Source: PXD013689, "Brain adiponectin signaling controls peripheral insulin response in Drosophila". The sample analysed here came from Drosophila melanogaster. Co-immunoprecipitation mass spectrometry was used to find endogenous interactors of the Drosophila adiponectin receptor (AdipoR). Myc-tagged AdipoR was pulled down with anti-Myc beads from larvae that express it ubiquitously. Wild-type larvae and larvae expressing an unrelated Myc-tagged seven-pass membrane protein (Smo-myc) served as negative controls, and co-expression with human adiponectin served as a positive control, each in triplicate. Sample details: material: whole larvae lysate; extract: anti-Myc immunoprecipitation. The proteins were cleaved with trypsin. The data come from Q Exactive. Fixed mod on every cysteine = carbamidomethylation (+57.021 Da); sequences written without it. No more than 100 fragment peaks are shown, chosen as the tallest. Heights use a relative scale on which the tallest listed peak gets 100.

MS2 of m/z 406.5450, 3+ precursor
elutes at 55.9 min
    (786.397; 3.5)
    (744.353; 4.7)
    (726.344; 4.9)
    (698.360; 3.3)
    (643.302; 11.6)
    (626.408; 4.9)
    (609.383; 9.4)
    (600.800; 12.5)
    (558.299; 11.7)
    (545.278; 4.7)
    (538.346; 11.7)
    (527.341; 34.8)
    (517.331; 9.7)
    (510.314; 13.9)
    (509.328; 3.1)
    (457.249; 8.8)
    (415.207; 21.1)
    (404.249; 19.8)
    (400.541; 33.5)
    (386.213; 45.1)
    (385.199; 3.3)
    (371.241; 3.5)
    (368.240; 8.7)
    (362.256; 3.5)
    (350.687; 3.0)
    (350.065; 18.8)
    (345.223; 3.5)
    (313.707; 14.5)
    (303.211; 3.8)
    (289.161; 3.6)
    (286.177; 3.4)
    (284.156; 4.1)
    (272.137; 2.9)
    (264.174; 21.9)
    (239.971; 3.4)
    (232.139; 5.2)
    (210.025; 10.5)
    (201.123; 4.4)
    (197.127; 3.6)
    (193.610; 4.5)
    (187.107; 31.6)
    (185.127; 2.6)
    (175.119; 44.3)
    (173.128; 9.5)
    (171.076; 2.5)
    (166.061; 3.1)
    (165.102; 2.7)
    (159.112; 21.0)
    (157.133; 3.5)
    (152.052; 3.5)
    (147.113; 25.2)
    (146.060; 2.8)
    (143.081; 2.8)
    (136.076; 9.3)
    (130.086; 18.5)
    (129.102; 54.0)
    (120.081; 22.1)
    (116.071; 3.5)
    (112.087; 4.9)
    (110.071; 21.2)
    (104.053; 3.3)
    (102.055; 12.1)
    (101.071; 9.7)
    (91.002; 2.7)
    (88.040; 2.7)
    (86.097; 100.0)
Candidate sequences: {"QFRPMTAPNR": "very strong, 99%"}
PTMs: none | Monoisotopic mass: 1216.6135 Da | Share of listed intensity explained: 30% | Cleavages seen: 7 of 9 | Organism: Drosophila melanogaster | Neutral mass: 1216.613 Da
Fragment annotation: y(1) at 175.119 | y(2) at 289.161 | y(3) at 386.213 | y(3)(2+) at 193.610 | y(4) at 457.249 | y(5) at 558.299 | y(7) at 786.397 | y(9)(2+) at 545.278 | y(2)-NH3 at 272.137 | b(3)-NH3 at 415.207 | b(5)-NH3 at 643.302 | b(6)-NH3 at 744.353 | a(1) at 101.071 | parent-H2O(3+) at 400.541 | RPM internal at 385.199 | imm(M) at 104.053 | imm(R-NH3) at 112.087 | imm(F) at 120.081